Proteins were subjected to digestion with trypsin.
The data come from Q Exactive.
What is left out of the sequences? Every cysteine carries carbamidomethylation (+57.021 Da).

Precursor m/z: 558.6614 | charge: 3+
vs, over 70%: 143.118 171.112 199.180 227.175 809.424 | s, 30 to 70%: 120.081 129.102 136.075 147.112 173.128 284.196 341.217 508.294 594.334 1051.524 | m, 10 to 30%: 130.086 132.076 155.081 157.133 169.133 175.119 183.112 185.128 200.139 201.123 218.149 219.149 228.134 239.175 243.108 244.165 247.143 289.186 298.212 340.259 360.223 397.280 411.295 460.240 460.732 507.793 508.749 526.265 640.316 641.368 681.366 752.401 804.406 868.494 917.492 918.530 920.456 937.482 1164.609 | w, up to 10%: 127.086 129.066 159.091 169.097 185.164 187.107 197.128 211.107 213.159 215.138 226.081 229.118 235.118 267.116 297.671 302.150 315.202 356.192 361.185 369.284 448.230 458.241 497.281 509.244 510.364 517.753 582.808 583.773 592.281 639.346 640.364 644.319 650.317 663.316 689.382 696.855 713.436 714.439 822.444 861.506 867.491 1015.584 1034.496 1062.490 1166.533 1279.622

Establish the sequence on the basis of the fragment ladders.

The precursor appears at m/z 558.6614 with charge 3+; its neutral mass is 1672.962 Da.

Stepping through the y ions from the C-terminus, beginning from water plus a proton (19.018):
y1 147.112: +128.094 = K
y2 218.149: +71.037 = A
y3 289.186: +71.037 = A
y4 360.223: +71.037 = A
y5 497.281: +137.058 = H
y6 594.334: +97.053 = P
y7 681.366: +87.032 = S
y8 752.401: +71.035 = A
y9 809.424: +57.023 = G
y10 937.482: +128.058 = Q
y11 1051.524: +114.042 = N
y12 1164.609: +113.085 = L/I
Last y ion to MH+: 509.36 = an unassigned stretch

The b series goes from the N-terminus, and its starting value is a proton (1.007):
b2 171.112: +170.105 = possibly A + V, or G + L/I (order not shown)
b3 284.196: +113.084 = L/I
b4 397.280: +113.084 = L/I
b5 510.364: +113.084 = L/I

The steps fix {170.105}LLLLNQGASPHAAAK, where a mass stands for residues that they leave open. Mass does not tell L from I, so L stands for either.

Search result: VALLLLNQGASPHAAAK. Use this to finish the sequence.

170.105 Da is VA, whose residues add up to 170.106.
Calculated mass 1672.962 Da; observed 1672.962 Da.

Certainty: very strong, 99%
Labelled peaks:
y1-H2O	129.102
y1-NH3	130.086
a2	143.118
y1	147.112
b2	171.112
y2-H2O	200.139
y2-NH3	201.123
y2	218.149
b3	284.196
y3	289.186
y6++	297.671
internal ALL	298.212
internal LLL	340.259
internal LLN	341.217
internal LNQ	356.192
y4	360.223
a4	369.284
b4	397.280
internal ALLL	411.295
internal PHAAA	448.230
y10-H2O++	460.240
y10-NH3++	460.732
y5	497.281
b5	510.364
y11-NH3++	517.753
y11++	526.265
y12++	582.808
y6	594.334
y13++	639.346
y7	681.366
y8	752.401
y9	809.424
y10-NH3	920.456
y10	937.482
y11-NH3	1034.496
y11	1051.524
y12	1164.609